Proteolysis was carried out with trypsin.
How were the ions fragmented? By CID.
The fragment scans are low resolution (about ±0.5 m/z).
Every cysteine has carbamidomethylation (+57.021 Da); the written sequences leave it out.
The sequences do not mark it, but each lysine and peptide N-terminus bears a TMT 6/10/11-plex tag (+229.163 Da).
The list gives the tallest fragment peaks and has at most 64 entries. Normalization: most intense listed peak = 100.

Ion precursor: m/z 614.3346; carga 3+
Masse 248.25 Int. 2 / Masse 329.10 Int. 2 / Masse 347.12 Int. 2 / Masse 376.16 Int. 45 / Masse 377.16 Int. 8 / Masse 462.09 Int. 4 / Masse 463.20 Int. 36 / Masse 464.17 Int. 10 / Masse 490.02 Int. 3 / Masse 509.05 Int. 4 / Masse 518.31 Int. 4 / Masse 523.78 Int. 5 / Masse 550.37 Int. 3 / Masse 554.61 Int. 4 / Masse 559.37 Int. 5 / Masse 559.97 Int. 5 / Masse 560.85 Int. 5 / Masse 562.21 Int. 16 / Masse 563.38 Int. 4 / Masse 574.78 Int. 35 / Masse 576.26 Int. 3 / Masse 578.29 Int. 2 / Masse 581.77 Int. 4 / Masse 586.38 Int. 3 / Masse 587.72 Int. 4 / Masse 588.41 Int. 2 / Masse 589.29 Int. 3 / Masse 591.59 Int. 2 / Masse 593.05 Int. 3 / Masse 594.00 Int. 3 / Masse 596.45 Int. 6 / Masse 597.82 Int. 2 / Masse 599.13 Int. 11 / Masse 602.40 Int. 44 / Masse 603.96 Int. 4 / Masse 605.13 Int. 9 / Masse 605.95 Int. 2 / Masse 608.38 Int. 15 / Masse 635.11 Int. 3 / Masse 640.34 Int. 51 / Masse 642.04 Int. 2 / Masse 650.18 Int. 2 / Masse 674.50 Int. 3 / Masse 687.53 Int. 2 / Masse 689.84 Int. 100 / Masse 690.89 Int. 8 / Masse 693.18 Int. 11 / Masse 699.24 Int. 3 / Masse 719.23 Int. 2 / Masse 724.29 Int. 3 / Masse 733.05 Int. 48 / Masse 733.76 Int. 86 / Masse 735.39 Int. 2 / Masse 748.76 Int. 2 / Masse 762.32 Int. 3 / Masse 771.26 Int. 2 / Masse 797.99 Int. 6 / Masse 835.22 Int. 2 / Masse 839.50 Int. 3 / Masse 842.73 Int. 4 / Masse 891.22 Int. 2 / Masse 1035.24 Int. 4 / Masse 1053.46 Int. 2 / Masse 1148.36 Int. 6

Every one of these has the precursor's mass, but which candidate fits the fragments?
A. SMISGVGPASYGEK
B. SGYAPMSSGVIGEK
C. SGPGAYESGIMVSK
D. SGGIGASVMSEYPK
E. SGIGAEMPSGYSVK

C, SGPGAYESGIMVSK. b and y ions that find a matching peak: 5 for A, 3 for B, 10 for C, 1 for D and 2 for E.

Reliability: confident, 99%
Assignments:
376.16 y1+
463.20 y2+
562.21 y3+
693.18 y4+
599.13 b5+
762.32 b6+
891.22 b7+
1035.24 b9+
1148.36 b10+
574.78 b10++
640.34 b11++
689.84 b12++
733.76 b13++
608.38 parent-H2O+++
377.16 y1+ isotope
464.17 y2+ isotope
563.38 y3+ isotope